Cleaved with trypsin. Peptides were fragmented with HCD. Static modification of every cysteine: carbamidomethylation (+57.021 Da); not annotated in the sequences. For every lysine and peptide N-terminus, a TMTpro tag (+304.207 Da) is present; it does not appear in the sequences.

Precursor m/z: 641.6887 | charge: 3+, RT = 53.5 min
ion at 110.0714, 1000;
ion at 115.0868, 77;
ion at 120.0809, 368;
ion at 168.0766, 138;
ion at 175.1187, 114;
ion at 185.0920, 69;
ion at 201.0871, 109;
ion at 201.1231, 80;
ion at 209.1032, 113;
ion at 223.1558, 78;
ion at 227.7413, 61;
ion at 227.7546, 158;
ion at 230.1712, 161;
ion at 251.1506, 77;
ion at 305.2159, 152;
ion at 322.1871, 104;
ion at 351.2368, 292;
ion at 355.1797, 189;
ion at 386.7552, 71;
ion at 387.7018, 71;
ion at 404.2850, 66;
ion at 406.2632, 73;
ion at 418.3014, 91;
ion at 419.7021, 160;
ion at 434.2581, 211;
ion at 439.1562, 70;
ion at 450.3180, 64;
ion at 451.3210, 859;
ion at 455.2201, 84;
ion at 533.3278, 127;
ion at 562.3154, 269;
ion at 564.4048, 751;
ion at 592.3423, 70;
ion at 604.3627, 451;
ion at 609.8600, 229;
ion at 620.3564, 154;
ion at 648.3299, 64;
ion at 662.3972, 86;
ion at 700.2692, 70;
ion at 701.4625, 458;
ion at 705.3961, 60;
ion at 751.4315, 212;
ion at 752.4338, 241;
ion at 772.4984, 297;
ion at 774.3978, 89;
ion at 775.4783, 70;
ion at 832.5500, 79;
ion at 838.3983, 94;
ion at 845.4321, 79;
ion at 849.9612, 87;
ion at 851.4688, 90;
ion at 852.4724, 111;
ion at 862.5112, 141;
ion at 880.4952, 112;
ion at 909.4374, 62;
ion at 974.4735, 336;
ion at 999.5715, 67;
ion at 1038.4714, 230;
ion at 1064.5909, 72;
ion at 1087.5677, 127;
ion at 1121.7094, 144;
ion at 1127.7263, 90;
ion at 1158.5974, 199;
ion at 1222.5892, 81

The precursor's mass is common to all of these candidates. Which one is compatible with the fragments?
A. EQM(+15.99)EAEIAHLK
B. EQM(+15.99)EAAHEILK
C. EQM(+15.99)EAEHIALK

Option: A; peptide: EQM(+15.99)EAEIAHLK.

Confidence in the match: 99%
Interpreted peaks:
m/z 110.0714: immonium H
m/z 201.0871: EA internal
m/z 209.1032: AH internal
m/z 223.1558: HL-CO internal
m/z 251.1506: HL internal
m/z 305.2159: intact tag
m/z 322.1871: IAH internal
m/z 351.2368: y_3++
m/z 386.7552: y_4++
m/z 406.2632: a_1
m/z 434.2581: b_1
m/z 451.3210: y_1
m/z 562.3154: b_2
m/z 564.4048: y_2
m/z 620.3564: precursor-CH4SO+++
m/z 701.4625: y_3
m/z 772.4984: y_4
m/z 774.3978: b_4-CH4SO
m/z 838.3983: b_4
m/z 845.4321: b_5-CH4SO
m/z 909.4374: b_5
m/z 974.4735: b_6-CH4SO
m/z 1038.4714: b_6
m/z 1087.5677: b_7-CH4SO
m/z 1158.5974: b_8-CH4SO
m/z 1222.5892: b_8